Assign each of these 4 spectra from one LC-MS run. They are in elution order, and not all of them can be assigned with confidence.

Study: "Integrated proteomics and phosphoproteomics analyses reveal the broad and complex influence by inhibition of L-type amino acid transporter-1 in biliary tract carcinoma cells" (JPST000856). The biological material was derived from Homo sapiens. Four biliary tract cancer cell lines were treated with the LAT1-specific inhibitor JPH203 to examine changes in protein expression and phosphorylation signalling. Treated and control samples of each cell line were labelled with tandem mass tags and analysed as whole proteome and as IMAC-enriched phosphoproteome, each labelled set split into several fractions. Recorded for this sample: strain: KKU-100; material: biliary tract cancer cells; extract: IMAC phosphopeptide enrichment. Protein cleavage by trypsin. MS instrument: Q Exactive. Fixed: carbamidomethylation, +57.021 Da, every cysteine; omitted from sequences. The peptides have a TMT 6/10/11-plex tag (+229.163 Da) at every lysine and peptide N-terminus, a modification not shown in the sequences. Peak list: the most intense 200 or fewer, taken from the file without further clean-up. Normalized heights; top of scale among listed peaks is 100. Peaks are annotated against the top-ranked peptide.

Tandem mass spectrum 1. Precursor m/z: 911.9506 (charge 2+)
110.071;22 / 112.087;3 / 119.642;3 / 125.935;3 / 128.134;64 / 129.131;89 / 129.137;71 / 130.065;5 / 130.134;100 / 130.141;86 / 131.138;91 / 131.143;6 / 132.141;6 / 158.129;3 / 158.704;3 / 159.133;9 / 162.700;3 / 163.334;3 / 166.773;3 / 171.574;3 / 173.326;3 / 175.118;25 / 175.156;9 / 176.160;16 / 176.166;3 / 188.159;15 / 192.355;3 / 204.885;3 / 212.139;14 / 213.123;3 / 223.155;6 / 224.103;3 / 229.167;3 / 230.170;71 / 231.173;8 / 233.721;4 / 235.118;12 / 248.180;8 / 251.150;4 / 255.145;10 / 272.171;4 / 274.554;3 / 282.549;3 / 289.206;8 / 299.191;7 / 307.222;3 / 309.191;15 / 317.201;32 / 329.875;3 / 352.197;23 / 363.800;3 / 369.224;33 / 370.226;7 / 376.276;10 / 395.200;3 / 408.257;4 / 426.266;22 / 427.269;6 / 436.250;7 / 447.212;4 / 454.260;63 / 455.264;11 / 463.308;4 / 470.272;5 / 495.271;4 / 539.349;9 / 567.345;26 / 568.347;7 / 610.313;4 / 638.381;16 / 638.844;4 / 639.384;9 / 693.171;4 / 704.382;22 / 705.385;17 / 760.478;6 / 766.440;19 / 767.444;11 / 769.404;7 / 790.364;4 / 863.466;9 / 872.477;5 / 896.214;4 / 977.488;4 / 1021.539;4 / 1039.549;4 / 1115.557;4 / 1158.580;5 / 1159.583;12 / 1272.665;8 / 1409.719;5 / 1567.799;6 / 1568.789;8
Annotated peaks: 175.118 [y1 +R], 272.171 [y2 +P], 369.224 [y3 +P], 470.272 [y4 +T], 704.382 [y6 +PH], 317.201 [b1 +S], 454.260 [b2 +H], 567.345 [b3 +I], 638.381 [b4 +A], 766.440 [b5 +Q], 255.145 [y2-NH3], 352.197 [y3-NH3], 1158.580 [y10-H3PO4], 436.250 [b2-H2O], 1021.539 [b7-H3PO4], 289.206 [a1], 426.266 [a2], 539.349 [a3], 223.155 [internal HI-CO], 235.118 [internal PH], 251.150 [internal HI], 110.071 [immonium H], 112.087 [immonium R-NH3], 230.170 [intact tag], 128.134 [tag reporter], 129.131 [tag reporter], 129.137 [tag reporter], 130.134 [tag reporter], 130.141 [tag reporter], 131.138 [tag reporter], 131.143 [tag reporter], 132.141 [tag reporter M+1], 231.173 [intact tag M+1], 370.226 [y3 M+1], 427.269 [a2 M+1], 455.264 [b2 M+1], 568.347 [b3 M+1], 639.384 [b4 M+1], 705.385 [y6 M+1], 767.444 [b5 M+1]
Interpretation: SHIAQWS[Phospho]PHTPPR (near certain)
Bond coverage: 10 of 12; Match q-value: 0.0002; Source protein: Interleukin-6 receptor subunit beta (IL6ST, P40189); Position in protein: 661-673

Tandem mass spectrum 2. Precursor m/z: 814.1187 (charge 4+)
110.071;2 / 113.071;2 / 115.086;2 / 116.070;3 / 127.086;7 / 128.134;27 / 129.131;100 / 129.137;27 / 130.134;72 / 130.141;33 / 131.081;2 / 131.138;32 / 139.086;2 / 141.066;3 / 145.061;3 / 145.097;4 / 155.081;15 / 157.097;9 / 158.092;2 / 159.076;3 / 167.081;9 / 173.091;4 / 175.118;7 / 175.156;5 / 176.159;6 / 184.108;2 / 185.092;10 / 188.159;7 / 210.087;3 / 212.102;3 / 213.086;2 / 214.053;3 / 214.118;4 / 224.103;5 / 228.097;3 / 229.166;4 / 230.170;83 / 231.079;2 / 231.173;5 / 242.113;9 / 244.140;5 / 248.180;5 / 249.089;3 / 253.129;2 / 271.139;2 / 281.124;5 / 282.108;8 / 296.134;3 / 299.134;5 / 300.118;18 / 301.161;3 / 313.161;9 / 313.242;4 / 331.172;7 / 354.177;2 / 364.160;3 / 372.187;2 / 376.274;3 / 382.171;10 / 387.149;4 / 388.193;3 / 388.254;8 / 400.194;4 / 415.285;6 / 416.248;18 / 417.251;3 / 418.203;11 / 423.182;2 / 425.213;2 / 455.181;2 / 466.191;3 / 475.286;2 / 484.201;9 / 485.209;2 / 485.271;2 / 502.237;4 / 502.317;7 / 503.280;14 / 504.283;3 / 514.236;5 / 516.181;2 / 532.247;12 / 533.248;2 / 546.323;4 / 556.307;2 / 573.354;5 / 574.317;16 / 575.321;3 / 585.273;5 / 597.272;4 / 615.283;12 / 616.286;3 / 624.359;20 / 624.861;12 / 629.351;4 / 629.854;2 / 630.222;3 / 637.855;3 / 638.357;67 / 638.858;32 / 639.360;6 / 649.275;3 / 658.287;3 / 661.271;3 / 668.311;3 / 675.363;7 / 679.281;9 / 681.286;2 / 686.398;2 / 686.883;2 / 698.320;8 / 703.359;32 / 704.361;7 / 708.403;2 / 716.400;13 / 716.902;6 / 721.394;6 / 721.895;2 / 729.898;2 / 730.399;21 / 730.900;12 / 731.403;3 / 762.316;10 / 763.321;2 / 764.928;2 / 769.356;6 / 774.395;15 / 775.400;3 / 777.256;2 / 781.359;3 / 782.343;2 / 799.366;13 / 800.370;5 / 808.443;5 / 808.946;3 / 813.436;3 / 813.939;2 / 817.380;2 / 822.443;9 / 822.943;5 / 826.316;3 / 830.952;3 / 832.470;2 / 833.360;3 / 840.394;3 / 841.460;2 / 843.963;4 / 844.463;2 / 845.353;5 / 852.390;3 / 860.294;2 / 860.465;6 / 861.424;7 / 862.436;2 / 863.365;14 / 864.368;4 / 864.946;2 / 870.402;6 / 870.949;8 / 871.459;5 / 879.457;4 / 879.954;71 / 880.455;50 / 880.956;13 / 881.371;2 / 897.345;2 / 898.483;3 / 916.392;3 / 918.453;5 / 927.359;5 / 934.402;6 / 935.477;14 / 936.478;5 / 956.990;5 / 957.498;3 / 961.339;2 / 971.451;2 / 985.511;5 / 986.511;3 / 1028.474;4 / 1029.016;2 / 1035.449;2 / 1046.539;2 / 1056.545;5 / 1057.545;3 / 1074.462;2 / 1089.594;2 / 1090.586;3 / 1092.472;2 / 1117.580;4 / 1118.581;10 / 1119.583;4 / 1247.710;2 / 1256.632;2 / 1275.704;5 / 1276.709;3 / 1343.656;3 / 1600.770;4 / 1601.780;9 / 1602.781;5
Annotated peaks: 175.118 [y1 +R], 516.181 [y4 +SSS[Phospho]], 630.222 [y5 +N], 777.256 [y6 +M[Oxidation]], 416.248 [b1 +W], 503.280 [b2 +S], 574.317 [b3 +A], 703.359 [b4 +E], 774.395 [b5 +A], 861.424 [b6 +S], 918.453 [b7 +G], 1275.704 [b8 +K], 638.357 [b8++], 686.883 [b9++ +P], 730.399 [b10++ +S], 822.443 [b12++ +PS], 879.954 [b13++ +D], 956.990 [b15++ +PG], 1029.016 [b17++ +SG], 158.092 [y1-NH3], 244.140 [y2-H3PO4], 331.172 [y3-H3PO4], 418.203 [y4-H3PO4], 532.247 [y5-H3PO4], 679.281 [y6-H3PO4], 826.316 [y7-H3PO4], 860.294 [y7-CH4SO], 927.359 [y8-H3PO4], 961.339 [y8-CH4SO], 485.271 [b2-H2O], 556.307 [b3-H2O], 629.351 [b8-H2O++], 721.394 [b10-H2O++], 870.949 [b13-H2O++], 388.254 [a1], 475.286 [a2], 546.323 [a3], 675.363 [a4], 1247.710 [a8], 127.086 [internal PG-CO], 131.081 [internal SA-CO], 141.066 [internal SA-H2O], 145.061 [internal SG], 145.097 [internal TA-CO], 155.081 [internal PG], 157.097 [internal PS-CO], 159.076 [internal SA], 167.081 [internal PS-H2O], 173.091 [internal TA], 185.092 [internal PS], 213.086 [internal DP], 224.103 [internal PGS-H2O], 231.079 [internal TM[Oxidation]-H2O], 242.113 [internal PGS], 249.089 [internal TM[Oxidation]], 282.108 [internal PSD-H2O], 299.134 [internal PGSG], 300.118 [internal PSD], 387.149 [internal SPSD], 415.285 [internal GK], 484.201 [internal PSPSD], 502.317 [internal SGK], 573.354 [internal ASGK], 230.170 [intact tag], 128.134 [tag reporter], 129.131 [tag reporter], 129.137 [tag reporter], 130.134 [tag reporter], 130.141 [tag reporter], 131.138 [tag reporter], 231.173 [intact tag M+1], 417.251 [b1 M+1], 485.209 [internal PSPSD M+1], 504.283 [b2 M+1], 533.248 [y5-H3PO4 M+1], 575.321 [b3 M+1], 629.854 [b8-H2O++ M+1], 638.858 [b8++ M+1], 639.360 [b8++ M+2], 704.361 [b4 M+1], 721.895 [b10-H2O++ M+1], 730.900 [b10++ M+1], 731.403 [b10++ M+2], 775.400 [b5 M+1], 822.943 [b12++ M+1], 880.455 [b13++ M+1], 880.956 [b13++ M+2], 957.498 [b15++ M+1], 1276.709 [b8 M+1]
Interpretation: WSAEASGKPSPSDPGSGTATM[Oxidation]M[Oxidation]NSSS[Phospho]R (very likely); alternatively WSAEASGKPSPSDPGSGTATM[Oxidation]M[Oxidation]NSS[Phospho]SR (long shot)
The doubt is over which residue is modified.
Bond coverage: 18 of 26; Source protein: Transport and Golgi organization protein 1 homolog (MIA3, Q5JRA6); Position in protein: 1716-1742

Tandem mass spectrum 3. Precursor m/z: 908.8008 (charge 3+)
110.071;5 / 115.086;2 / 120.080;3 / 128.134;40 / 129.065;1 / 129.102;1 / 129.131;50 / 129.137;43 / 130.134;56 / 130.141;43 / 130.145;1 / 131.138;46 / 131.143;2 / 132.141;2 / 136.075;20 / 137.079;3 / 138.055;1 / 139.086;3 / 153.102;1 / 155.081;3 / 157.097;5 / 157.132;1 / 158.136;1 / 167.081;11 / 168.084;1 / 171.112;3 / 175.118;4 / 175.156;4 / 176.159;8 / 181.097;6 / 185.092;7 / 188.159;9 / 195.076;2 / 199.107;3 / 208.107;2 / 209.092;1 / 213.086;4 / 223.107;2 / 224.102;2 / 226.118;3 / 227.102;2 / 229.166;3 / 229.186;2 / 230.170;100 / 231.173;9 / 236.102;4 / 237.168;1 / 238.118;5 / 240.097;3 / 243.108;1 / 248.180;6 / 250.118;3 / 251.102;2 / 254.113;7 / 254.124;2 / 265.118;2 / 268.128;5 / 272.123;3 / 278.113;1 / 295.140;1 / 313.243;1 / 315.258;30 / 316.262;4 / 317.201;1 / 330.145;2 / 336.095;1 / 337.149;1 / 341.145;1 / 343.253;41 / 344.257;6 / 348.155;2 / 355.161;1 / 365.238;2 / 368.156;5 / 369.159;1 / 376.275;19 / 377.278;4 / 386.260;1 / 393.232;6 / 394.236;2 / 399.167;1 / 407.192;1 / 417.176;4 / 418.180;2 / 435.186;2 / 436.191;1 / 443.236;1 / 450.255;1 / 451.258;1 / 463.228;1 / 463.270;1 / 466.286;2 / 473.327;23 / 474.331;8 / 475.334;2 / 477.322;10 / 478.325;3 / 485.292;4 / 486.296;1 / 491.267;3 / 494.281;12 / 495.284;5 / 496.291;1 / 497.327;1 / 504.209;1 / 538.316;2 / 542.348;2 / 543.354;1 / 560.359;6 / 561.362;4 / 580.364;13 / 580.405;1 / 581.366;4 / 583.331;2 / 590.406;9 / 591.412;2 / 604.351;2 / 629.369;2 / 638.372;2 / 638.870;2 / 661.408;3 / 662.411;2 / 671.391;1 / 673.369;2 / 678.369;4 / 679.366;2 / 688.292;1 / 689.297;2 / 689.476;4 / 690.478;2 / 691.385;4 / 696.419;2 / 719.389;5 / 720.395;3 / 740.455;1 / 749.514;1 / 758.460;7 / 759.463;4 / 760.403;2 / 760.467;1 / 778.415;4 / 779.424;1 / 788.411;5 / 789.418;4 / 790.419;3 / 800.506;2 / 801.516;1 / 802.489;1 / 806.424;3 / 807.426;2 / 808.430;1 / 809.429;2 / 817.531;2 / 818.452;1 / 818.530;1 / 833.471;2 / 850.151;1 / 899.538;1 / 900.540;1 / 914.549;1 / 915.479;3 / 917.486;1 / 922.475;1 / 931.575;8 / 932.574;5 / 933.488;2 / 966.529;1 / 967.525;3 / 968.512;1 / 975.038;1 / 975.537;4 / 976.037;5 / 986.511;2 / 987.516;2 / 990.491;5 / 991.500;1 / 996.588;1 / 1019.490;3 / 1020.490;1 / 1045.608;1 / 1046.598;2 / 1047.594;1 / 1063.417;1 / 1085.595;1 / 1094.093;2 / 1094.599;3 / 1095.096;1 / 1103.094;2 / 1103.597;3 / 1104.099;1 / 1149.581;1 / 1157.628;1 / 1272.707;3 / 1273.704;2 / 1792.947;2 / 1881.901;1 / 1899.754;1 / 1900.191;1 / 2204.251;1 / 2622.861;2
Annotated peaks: 376.275 [y1 +K], 477.322 [y2 +T], 590.406 [y3 +L], 689.476 [y4 +V], 817.531 [y5 +Q], 931.575 [y6 +N], 466.286 [y6++], 1045.608 [y7 +N], 343.253 [b1 +I], 497.327 [b3 +PG], 800.506 [y5-NH3], 914.549 [y6-NH3], 1157.628 [y8-NH3], 975.038 [y17-H3PO4++], 580.364 [b4-H3PO4], 538.316 [b10-H3PO4++], 315.258 [a1], 226.118 [internal PGA], 243.108 [internal GAGG], 336.095 [internal PGT[Phospho]], 341.145 [internal PEN], 230.170 [intact tag], 128.134 [tag reporter], 129.131 [tag reporter], 129.137 [tag reporter], 130.134 [tag reporter], 130.141 [tag reporter], 130.145 [tag reporter], 131.138 [tag reporter], 131.143 [tag reporter], 132.141 [tag reporter M+1], 231.173 [intact tag M+1], 316.262 [a1 M+1], 344.257 [b1 M+1], 377.278 [y1 M+1], 478.325 [y2 M+1], 581.366 [b4-H3PO4 M+1], 591.412 [y3 M+1], 690.478 [y4 M+1], 801.516 [y5-NH3 M+1], 818.530 [y5 M+1], 932.574 [y6 M+1]
Interpretation: IPGT[Phospho]PGAGGRLS[Phospho]PENNQVLTK (near certain)
Bond coverage: 9 of 20; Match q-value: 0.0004; Source protein: Transcription initiation factor TFIID subunit 12 (TAF12, Q16514); Position in protein: 40-60

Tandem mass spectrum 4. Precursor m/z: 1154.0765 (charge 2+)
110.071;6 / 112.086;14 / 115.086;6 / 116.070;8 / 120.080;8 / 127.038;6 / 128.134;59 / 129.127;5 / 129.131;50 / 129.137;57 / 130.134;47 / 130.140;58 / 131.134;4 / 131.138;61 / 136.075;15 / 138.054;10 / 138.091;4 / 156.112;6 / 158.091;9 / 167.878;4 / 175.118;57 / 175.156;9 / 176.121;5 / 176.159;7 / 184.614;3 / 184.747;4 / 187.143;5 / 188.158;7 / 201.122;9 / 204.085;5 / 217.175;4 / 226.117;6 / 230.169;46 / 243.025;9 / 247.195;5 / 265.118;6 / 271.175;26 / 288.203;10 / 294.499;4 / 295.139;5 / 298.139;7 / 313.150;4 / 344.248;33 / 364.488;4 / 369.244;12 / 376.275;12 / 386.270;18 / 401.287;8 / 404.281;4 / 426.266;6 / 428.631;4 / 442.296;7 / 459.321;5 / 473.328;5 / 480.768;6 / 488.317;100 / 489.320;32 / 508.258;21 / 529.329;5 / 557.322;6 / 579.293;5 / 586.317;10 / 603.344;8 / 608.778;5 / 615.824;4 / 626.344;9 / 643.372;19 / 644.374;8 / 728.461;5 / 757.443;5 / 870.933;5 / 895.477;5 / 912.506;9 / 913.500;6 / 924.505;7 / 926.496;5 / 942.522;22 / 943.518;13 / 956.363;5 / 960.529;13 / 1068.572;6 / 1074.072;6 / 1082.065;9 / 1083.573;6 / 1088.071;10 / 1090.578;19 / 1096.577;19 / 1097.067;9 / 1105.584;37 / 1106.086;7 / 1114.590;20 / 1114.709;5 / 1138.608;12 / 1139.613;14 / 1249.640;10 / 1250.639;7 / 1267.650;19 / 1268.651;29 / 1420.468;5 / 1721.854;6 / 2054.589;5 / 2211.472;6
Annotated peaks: 175.118 [y1 +R], 288.203 [y2 +L], 401.287 [y3 +I], 488.317 [y4 +S], 603.344 [y5 +D], 1138.608 [y10], 1267.650 [y11 +E], 386.270 [b1 +R], 158.091 [y1-NH3], 271.175 [y2-NH3], 586.317 [y5-NH3], 1249.640 [y11-H2O], 557.322 [b3-NH3], 643.372 [b4-H3PO4], 942.522 [b7-H3PO4], 1721.854 [b14-H3PO4], 459.321 [a2], 112.086 [immonium R-NH3], 136.075 [immonium Y], 230.169 [intact tag], 128.134 [tag reporter], 129.127 [tag reporter], 129.131 [tag reporter], 129.137 [tag reporter], 130.134 [tag reporter], 130.140 [tag reporter], 131.134 [tag reporter], 131.138 [tag reporter], 176.121 [y1 M+1], 489.320 [y4 M+1], 644.374 [b4-H3PO4 M+1], 943.518 [b7-H3PO4 M+1], 1139.613 [y10 M+1], 1250.639 [y11-H2O M+1], 1268.651 [y11 M+1]
Interpretation: RTSS[Phospho]IADEGTYTLDSILR (likely); alternatively RTS[Phospho]SIADEGTYTLDSILR (long shot); alternatively RT[Phospho]SSIADEGTYTLDSILR (long shot)
The doubt is over which residue is modified.
Source protein: Unconventional myosin-Va (MYO5A, Q9Y4I1); Position in protein: 1649-1666